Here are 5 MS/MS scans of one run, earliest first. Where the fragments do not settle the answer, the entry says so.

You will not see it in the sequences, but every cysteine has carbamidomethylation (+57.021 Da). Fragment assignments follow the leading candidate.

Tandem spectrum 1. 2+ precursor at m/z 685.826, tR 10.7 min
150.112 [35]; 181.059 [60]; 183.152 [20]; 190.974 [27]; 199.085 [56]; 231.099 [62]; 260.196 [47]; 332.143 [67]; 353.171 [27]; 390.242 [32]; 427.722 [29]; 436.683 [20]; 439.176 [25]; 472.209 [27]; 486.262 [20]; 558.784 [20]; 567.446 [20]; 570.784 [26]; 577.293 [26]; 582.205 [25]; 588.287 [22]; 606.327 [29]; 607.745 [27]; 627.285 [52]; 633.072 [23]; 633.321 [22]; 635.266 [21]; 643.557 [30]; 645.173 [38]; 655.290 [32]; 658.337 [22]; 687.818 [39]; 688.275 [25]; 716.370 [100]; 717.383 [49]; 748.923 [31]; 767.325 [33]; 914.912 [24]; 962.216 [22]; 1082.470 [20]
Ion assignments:
y(2) +IK	260.196
y(6)	716.370
y(9)^2 +TWH	570.784
b(2) +TE	231.099
b(3) +T	332.143
b(5) +WH	655.290
a(5)	627.285
Ranking:
- TETWHPETEIK | 80%
- other | 20%
Observed mass: 1369.637 Da

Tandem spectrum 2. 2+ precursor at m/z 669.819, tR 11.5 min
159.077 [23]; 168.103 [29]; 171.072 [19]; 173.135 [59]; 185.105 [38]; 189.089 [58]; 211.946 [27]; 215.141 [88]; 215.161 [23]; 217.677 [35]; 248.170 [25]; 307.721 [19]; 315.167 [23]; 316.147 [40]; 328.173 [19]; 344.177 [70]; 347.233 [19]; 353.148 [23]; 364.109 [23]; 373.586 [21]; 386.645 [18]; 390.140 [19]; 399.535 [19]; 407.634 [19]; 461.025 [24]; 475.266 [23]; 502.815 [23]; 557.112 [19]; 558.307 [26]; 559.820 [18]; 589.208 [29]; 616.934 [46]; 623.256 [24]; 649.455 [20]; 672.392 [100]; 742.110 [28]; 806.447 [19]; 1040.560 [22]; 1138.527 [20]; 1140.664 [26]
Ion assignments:
y(3) +VTK	347.233
y(10)	1138.527
b(3) +TVD	316.147
y(5)-NH3	558.307
Ranking:
- TVDMESTEVVTK | 90%
Modified residues: none | Observed mass: 1337.623 Da

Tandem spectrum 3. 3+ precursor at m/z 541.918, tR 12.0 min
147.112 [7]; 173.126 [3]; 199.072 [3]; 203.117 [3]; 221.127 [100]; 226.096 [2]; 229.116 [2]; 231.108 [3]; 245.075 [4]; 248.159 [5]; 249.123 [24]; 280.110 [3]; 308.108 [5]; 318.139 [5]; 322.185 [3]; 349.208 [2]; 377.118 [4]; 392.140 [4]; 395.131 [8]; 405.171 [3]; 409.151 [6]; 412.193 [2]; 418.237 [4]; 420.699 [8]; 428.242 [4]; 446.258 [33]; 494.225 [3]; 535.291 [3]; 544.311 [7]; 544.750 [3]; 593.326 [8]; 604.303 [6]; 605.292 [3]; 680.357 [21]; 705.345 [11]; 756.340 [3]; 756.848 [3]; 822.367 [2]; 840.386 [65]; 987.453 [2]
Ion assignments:
y(1) +K	147.112
y(3) +DR	418.237
y(5) +AD	604.303
y(6) +T	705.345
Ranking:
- LGEEFDEVTADDRK | 90%
Modified residues: none | Observed mass: 1622.732 Da

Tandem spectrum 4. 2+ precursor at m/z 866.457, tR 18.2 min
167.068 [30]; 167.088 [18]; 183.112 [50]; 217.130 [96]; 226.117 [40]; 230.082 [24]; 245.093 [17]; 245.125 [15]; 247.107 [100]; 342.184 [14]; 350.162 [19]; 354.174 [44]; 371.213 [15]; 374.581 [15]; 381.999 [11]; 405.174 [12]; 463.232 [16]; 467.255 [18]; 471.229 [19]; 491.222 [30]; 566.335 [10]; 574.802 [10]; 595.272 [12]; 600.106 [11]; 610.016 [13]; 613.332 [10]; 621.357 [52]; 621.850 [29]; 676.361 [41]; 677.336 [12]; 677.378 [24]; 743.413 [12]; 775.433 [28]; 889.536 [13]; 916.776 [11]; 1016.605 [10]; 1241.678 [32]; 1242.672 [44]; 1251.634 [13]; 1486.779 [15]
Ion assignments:
y(5)	676.361
y(6) +V	775.433
y(8) +QI	1016.605
y(10) +PQ	1241.678
y(10)^2	621.357
y(12)^2 +PF	743.413
b(2) +VM[Oxidation]	247.107
b(4) +PF	491.222
b(2)-CH4SO	183.112
a(4)	463.232
int PQQ	354.174
int PQQI	467.255
y(10)+i	1242.672
Ranking:
- VM[Oxidation]PFPQQIVPYLQR | 90%
Modified residues: oxidation on M2 | Observed mass: 1730.899 Da

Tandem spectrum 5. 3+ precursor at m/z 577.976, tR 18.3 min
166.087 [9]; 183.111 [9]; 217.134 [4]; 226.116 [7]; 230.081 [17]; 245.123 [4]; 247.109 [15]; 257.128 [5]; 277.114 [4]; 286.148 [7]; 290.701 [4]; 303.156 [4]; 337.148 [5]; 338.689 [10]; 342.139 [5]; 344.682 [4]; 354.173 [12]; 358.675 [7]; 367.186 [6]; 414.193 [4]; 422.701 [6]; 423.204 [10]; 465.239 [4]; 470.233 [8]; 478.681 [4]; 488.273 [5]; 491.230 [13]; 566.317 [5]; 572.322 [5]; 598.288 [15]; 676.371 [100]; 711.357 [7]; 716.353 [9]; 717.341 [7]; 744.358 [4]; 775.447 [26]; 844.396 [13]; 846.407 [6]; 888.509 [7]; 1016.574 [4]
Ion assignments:
y(5)	676.371
y(5)^2	338.689
y(6) +V	775.447
y(7) +I	888.509
y(8) +Q	1016.574
b(2) +VM[Oxidation]	247.109
b(4) +PF	491.230
b(7) +PQQ	844.396
y(2)-NH3	286.148
b(2)-CH4SO	183.111
int PQ	226.116
int PQQ	354.173
int PFPQ	470.233
Ranking:
- VM[Oxidation]PFPQQIVPYLQR | 90%
Modified residues: oxidation on M2 | Observed mass: 1730.906 Da

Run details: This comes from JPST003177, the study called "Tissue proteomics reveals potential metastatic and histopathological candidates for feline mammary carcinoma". The study profiles the tissue proteome of feline mammary carcinoma to find candidate markers of metastasis and of histological grade and type. Tumour tissues from cats with metastatic and non-metastatic carcinoma, of various grades and types, were analysed by shotgun LC-MS/MS, with control tissues for comparison. Most samples were injected several times. The protease used was trypsin.